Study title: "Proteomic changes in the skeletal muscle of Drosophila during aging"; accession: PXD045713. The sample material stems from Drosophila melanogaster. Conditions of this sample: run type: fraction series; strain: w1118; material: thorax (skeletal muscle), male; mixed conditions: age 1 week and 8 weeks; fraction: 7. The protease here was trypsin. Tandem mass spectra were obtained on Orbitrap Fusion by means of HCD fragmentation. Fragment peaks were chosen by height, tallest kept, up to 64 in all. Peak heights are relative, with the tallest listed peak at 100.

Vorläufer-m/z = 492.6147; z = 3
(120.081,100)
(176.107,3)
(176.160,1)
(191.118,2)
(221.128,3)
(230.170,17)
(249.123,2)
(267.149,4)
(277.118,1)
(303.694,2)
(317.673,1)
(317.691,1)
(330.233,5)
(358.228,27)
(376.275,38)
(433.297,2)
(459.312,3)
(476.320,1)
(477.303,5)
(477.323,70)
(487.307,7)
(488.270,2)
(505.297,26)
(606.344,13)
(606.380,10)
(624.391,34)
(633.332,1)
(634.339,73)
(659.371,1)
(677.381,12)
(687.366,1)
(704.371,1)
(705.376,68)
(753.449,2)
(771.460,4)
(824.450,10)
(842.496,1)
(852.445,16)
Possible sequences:
- [TMT6plex]-QFEAFFTK[TMT6plex] (prob. 0.99)
Molecular formula: C66[13C]8H108N12[15N]2O17
Error: -0.2 ppm
Matched intensity: 95%
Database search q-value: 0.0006
Source protein: Mitochondrial proton/calcium exchanger protein (Letm1, P91927)
Organism: Drosophila melanogaster
Neutral mass: 1474.822 Da
Fragment ions:
120.081: imm(F)
634.339: b3
477.323: y2
705.376: b4
376.275: y1
624.391: y3
358.228: b1
505.297: b2
230.170: tag ion
852.445: b5
606.344: a3
677.381: a4
824.450: a5
606.380: y3-H2O
330.233: a1
477.303: a2
771.460: y4
221.128: int FT-CO
459.312: y2-H2O
753.449: y4-H2O
303.694: y3-H2O++
249.123: int FT
488.270: b2-NH3
687.366: b4-H2O
842.496: y5
277.118: int FE